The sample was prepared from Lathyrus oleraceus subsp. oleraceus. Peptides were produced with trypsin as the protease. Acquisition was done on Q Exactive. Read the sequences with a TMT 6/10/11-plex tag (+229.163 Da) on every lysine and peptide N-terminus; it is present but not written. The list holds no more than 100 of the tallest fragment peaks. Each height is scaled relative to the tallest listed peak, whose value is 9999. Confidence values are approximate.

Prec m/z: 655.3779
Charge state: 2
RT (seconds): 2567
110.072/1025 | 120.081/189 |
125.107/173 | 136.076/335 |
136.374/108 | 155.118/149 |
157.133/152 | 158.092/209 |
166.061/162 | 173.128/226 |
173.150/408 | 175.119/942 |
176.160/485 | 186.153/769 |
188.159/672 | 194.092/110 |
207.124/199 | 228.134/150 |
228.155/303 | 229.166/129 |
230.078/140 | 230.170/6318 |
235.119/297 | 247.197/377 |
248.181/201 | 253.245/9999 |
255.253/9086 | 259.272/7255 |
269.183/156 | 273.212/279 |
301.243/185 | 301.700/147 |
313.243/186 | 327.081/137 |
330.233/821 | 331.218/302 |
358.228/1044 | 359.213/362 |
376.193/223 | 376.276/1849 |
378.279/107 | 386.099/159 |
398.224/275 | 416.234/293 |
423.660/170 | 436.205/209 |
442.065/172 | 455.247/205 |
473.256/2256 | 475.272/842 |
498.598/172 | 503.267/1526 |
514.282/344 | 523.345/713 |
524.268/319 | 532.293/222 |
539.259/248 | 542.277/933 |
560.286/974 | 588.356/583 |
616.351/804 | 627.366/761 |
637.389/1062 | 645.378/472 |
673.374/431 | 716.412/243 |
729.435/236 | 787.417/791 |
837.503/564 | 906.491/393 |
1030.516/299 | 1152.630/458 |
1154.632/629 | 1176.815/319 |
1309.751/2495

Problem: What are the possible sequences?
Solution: QDSINFK (firm, 99%)

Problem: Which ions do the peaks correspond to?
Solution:
ion	m/z
y1	376.28
y2	523.35
y3	637.39
y5	837.50
b1	358.23
b2	473.26
b3	560.29
b4	673.37
b5	787.42
b2-18	455.25
b3-18	542.28
a1	330.23
a3	532.29
a4	645.38
precursor	1309.75
immonium F	120.08
intact tag	230.17

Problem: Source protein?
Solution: Carboxypeptidase (KIW84_010373, A0A9D4YLY8, Pisum sativum), residues 214 to 220.